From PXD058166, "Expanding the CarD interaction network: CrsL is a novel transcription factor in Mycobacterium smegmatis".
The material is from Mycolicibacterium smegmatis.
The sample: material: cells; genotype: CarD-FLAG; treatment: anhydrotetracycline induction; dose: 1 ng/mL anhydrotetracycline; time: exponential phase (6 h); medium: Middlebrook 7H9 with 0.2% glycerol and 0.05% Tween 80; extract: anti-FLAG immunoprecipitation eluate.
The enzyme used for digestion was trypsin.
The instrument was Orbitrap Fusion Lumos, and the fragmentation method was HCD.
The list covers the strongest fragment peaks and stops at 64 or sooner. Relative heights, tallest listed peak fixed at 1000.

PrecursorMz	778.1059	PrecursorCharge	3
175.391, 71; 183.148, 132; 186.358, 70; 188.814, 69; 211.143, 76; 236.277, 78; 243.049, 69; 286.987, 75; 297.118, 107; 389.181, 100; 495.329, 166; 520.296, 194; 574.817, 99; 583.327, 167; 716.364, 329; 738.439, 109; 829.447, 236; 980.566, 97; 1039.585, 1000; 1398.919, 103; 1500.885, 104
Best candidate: [Delta:H(2)C(2)]-NKIIAATIENAQPILQIDNAR
Confidence: 35%
Other contenders: anything else, probability 65%
Neutral mass: 2331.296 Da
Fragment ions: 183.148 [internal PI-CO], 211.143 [internal PI], 495.329 [b(4)], 520.296 [y(9)^2], 574.817 [b(11)-NH3^2], 583.327 [b(11)^2], 716.364 [y(6)], 738.439 [b(7)], 829.447 [y(7)], 980.566 [b(9)], 1039.585 [y(9)]